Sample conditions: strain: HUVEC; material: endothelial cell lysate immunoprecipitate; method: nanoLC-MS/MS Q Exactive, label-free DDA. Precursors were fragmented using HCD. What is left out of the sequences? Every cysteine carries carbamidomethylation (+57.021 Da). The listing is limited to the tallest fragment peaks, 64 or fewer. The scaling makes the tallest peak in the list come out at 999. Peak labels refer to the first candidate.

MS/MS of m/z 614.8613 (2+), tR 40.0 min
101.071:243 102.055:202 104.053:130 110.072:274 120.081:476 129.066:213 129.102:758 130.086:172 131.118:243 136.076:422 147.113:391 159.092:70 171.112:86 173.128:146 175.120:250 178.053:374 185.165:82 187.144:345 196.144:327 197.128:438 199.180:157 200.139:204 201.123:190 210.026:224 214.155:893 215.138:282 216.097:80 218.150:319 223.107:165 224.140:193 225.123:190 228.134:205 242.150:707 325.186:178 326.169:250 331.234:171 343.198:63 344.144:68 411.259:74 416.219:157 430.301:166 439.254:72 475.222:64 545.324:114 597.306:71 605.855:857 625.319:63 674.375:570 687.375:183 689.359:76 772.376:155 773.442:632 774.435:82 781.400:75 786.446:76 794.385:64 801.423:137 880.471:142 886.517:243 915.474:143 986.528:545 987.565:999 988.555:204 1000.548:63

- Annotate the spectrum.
  101.071 (a1), 102.055 (immonium E), 129.102 (y1-H2O), 130.086 (y1-NH3), 147.113 (y1), 187.144 (internal IT-CO), 197.128 (internal IT-H2O), 200.139 (y2-H2O), 201.123 (y2-NH3), 214.155 (a2), 215.138 (internal IT), 218.150 (y2), 224.140 (b2-H2O), 225.123 (b2-NH3), 242.150 (b2), 325.186 (b3-H2O), 326.169 (b3-NH3), 331.234 (y3), 343.198 (b3), 344.144 (internal VED), 430.301 (y4), 439.254 (b4-NH3), 545.324 (y5), 605.855 (precursor-H2O^2+), 674.375 (y6), 773.442 (y7), 781.400 (b7-H2O), 880.471 (b8-H2O), 886.517 (y8), 987.565 (y9)

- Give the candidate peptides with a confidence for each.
  QITLVEDVLAK
Reliability: high, 99%

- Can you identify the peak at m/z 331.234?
  m/z 331.234 is due to y3, that is, the last 3 residues (LAK), charge 1+.

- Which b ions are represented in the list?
  b2 and b3.

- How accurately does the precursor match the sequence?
  The calculated m/z is 614.8610, so the error is +0.5 ppm.

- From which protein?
  Supervillin (SVIL, O95425), residues 2141 to 2151.